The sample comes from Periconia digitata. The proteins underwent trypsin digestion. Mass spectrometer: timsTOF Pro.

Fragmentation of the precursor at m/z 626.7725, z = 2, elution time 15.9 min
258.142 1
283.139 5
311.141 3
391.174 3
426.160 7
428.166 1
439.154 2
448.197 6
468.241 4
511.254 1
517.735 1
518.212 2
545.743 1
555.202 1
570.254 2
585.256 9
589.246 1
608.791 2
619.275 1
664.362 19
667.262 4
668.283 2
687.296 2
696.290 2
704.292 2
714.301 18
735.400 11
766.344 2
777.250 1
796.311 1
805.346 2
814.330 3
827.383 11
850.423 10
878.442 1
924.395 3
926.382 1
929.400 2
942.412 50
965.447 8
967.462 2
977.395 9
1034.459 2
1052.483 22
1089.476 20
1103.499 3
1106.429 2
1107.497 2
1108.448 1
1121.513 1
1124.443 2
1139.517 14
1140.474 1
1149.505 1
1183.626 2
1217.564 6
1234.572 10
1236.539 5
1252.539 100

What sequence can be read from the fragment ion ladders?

A neutral mass of 1251.530 Da follows from the precursor at m/z 626.7725 with charge 2+.

With water plus a proton (19.018) as the starting point, the y ladder from the C-terminus reads:
y ion 391.174: +372.156 = possibly W + W
y ion 448.197: +57.023 = G
y ion 585.256: +137.059 = H
y ion 714.301: +129.045 = E
y ion 827.383: +113.082 = L/I
y ion 942.412: +115.029 = D
y ion 1089.476: +147.064 = F
Beyond the last y ion, up to the whole peptide (MH+): 163.06 = Y

b ladder from the N-terminus, baseline proton = 1.007:
b2 311.141: +310.134 = a gap that may be F + Y (this step gives no order)
b3 426.160: +115.019 = D
b5 668.283: +242.123 = a gap that may be E + L/I, or K + N (this step gives no order)
b6 805.346: +137.063 = H
b8 977.395: +172.049 = a gap that may be D + G (this step gives no order)
b9 1106.429: +129.034 = E
Last b -> MH+ - H2O (whole peptide): 128.10 = K

Across the two ladders, b 977.395 to the complement of y 391.174: 115.02 = D

We match the spectrum to YFDIEHGDEK, calculated mass 1251.541 Da. The mass differences alone cannot distinguish L from I.

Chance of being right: 0.99
Matched peaks: 258.14 -> y2-H2O; 283.14 -> a2; 311.14 -> b2; 391.17 -> y3; 426.16 -> b3; 439.15 -> int EHGD; 448.20 -> y4; 585.26 -> y5; 668.28 -> b5; 696.29 -> y6-H2O; 714.30 -> y6; 805.35 -> b6; 827.38 -> y7; 924.40 -> y8-H2O; 942.41 -> y8; 977.40 -> b8; 1089.48 -> y9; 1106.43 -> b9; 1252.54 -> prec